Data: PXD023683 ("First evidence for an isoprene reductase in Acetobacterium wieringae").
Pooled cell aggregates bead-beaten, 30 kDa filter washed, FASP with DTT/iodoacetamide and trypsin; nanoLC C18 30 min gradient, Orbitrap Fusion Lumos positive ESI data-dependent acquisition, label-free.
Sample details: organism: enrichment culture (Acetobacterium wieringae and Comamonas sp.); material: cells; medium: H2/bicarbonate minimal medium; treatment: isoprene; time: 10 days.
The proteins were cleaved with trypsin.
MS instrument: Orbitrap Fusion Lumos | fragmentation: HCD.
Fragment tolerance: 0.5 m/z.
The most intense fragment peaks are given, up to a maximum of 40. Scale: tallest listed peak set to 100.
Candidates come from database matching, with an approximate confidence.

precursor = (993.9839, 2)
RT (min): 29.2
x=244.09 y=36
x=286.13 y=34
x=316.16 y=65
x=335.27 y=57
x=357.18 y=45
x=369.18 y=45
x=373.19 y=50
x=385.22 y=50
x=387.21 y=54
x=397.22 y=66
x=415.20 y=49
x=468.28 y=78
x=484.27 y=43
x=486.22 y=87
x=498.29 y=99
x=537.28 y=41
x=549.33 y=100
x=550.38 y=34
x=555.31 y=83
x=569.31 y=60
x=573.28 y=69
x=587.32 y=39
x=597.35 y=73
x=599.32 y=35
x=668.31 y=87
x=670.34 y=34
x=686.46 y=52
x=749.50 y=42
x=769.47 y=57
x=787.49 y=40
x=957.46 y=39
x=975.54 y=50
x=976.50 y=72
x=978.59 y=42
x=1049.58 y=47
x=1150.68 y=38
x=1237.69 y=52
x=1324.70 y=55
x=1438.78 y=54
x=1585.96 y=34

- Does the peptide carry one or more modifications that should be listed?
  Modifications to report: none.

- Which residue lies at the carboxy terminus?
  Lysine (K).

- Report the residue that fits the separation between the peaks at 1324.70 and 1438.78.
  Observed 114.08, residue mass 114.04, matched to asparagine (N).

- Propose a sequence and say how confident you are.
  GTDQFNSSTATQTVTITSK
Probability correct: 99%

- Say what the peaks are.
  m/z 335.27: y3
m/z 549.33: y5
m/z 550.38: y5 iso1
m/z 749.50: y7
m/z 978.59: y9
m/z 1049.58: y10
m/z 1150.68: y11
m/z 1237.69: y12
m/z 1324.70: y13
m/z 1438.78: y14
m/z 1585.96: y15

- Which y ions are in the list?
  y3, y5, y7, y9, y10, y11, y12, y13, y14 and y15.

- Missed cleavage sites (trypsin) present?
  Count: 0.

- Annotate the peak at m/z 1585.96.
  The peak at m/z 1585.96 is y15: the last 15 residues (FNSSTATQTVTITSK), charge 1+.